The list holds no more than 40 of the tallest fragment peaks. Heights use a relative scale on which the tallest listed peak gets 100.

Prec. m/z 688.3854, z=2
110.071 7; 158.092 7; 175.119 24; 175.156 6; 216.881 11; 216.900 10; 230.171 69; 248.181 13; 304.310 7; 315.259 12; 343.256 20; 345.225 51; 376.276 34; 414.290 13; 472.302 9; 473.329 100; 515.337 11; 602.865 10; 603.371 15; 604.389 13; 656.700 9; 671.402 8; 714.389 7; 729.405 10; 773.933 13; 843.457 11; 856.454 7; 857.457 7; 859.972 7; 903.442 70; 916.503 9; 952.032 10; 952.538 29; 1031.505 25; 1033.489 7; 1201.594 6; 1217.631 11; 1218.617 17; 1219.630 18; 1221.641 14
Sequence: (tmt)-GGPEAFDPK(tmt)
Match confidence: 90%
PTMs: a TMT 6/10/11-plex tag on the N-terminus and a TMT 6/10/11-plex tag on K9
Theoretical neutral mass: 1374.7549 Da
Share of listed intensity explained: 37%
Protein: Exocyst complex component 5 (Exoc5, P97878)
Organism: Rattus norvegicus
Observed mass: 1374.756 Da
Residues the ladder does not order: G1-D7
Annotation: 230.17 intact tag, 376.28 y1, 473.33 y2, 903.44 b7

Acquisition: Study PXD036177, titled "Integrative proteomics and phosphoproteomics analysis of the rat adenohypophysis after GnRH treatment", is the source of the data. Species sampled: Rattus norvegicus. The sample: material: adenohypophysis; multiplexed conditions: negative control and GnRH (gonadorelin) treated. The peptides come from proteins digested with trypsin. Instrument = Q Exactive HF; fragmentation = HCD.